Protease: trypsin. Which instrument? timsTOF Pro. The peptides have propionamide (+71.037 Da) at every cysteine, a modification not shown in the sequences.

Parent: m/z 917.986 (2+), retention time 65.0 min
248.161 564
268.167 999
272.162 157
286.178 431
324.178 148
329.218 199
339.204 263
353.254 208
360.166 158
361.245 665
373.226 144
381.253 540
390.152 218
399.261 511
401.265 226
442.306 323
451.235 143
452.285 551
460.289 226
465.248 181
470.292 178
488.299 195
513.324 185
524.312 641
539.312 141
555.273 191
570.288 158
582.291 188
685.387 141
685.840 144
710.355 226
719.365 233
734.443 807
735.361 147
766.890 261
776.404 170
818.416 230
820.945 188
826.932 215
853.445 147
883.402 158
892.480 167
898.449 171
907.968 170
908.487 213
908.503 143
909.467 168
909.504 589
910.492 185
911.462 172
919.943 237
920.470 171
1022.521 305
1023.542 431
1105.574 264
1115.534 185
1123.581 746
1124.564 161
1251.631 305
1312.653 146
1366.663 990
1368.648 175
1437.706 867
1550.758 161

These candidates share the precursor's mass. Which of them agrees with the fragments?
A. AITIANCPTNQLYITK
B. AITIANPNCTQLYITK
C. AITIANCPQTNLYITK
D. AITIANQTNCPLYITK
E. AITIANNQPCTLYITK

D
b and y ions with a match: 7 for A, 7 for B, 7 for C, 11 for D and 7 for E.

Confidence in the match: 99%
Peak identities:
| m/z | ion |
|---|---|
| 248.161 | y2+ |
| 361.245 | y3+ |
| 524.312 | y4+ |
| 734.443 | y6+ |
| 908.487 | y7+ |
| 1022.521 | y8+ |
| 1123.581 | y9+ |
| 1251.631 | y10+ |
| 286.178 | b3+ |
| 399.261 | b4+ |
| 470.292 | b5+ |
| 1105.574 | y9-H2O+ |
| 710.355 | y12-NH3++ |
| 766.890 | y13-NH3++ |
| 268.167 | b3-H2O+ |
| 381.253 | b4-H2O+ |
| 452.285 | b5-H2O+ |
| 909.467 | parent-NH3++ |